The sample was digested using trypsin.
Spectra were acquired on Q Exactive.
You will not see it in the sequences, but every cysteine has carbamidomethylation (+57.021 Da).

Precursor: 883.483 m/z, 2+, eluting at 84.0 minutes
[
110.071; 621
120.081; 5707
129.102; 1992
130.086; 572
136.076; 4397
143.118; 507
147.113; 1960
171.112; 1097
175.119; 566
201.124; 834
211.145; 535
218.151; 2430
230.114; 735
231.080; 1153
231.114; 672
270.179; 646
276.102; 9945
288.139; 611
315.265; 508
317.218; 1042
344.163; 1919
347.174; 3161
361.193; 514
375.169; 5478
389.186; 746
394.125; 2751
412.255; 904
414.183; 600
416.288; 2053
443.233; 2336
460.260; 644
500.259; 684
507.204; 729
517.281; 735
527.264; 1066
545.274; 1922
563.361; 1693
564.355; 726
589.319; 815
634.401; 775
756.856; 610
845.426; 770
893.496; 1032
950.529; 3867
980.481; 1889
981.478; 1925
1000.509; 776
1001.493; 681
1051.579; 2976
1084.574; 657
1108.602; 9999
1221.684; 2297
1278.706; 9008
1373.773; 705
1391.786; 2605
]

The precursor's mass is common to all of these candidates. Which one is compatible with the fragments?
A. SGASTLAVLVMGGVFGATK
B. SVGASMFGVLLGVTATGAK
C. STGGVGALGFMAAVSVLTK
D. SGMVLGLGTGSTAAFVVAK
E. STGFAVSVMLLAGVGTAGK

Option D. The b and y ions that match come to 1 for A, 2 for B, 2 for C, 16 for D and 3 for E.

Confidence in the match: very high
Peak labels: 120.081 (Imm-F), 129.102 (y1-H2O), 130.086 (y1-NH3), 143.118 (int(LG-CO)), 147.113 (y1), 171.112 (int(LG)), 201.124 (y2-NH3), 218.151 (y2), 231.114 (int(MV)), 270.179 (int(VLG)), 276.102 (b3), 288.139 (int(GMV)), 317.218 (y3), 347.174 (a4), 375.169 (b4), 416.288 (y4), 517.281 (y11-H2O 2+), 527.264 (b6-H2O), 545.274 (b6), 563.361 (y5), 634.401 (y6), 893.496 (y9), 950.529 (y10), 1051.579 (y11), 1108.602 (y12), 1221.684 (y13), 1278.706 (y14), 1373.773 (y15-H2O), 1391.786 (y15)